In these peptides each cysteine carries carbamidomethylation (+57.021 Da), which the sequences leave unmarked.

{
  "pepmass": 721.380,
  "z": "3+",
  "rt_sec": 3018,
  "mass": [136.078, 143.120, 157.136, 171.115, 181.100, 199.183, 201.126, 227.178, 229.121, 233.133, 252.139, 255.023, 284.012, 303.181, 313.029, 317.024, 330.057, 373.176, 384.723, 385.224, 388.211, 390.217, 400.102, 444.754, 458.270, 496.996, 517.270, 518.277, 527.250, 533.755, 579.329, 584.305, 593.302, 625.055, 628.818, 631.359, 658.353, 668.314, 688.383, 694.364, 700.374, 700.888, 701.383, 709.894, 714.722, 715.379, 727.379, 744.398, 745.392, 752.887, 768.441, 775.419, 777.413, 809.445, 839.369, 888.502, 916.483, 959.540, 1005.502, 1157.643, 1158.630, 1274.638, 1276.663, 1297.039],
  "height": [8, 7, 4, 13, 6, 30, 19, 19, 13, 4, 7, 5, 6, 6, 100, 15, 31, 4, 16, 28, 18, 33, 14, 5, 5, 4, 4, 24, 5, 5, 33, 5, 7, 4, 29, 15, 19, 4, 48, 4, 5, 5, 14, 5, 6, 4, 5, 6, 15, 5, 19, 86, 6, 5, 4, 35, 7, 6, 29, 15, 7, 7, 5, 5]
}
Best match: N[Deamidated]LGSTALSPYPTAISGLQSQR - confident
Modifications: deamidation on N1; Molecular formula: C93H152N26O33; Theoretical neutral mass: 2161.1015 Da; Protein match: Voltage-dependent L-type calcium channel subunit beta-4 (CACNB4, O00305); Organism: Homo sapiens; Precursor neutral mass: 2161.118 Da; Order taken from the database: N1-L2, G3-S4, T5-A6, S8-Y10, P11-T12, Q20-R21
What each peak is: 775.419 y7 | 688.383 y6 | 888.502 y8 | 390.217 y3 | 579.329 y11 2+ | 1005.502 b10 | 518.277 y4 | 201.126 a2 | 658.353 b7 | 388.211 y7 2+ | 1157.643 y11 | 631.359 y5 | 229.121 b2 | 171.115 LG internal | 136.078 Y immonium | 143.120 LG-CO internal | 1274.638 b13 | 303.181 y2 | 959.540 y9 | 444.754 y8 2+ | 727.379 b8-H2O | 527.250 b6-H2O | 809.445 y15 2+ | 700.374 y13-H2O 2+ | 373.176 b4 | 715.379 prec-H2O 3+

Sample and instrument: The origin of the sample is Homo sapiens. Digestion enzyme: trypsin. Ion dissociation was performed by HCD.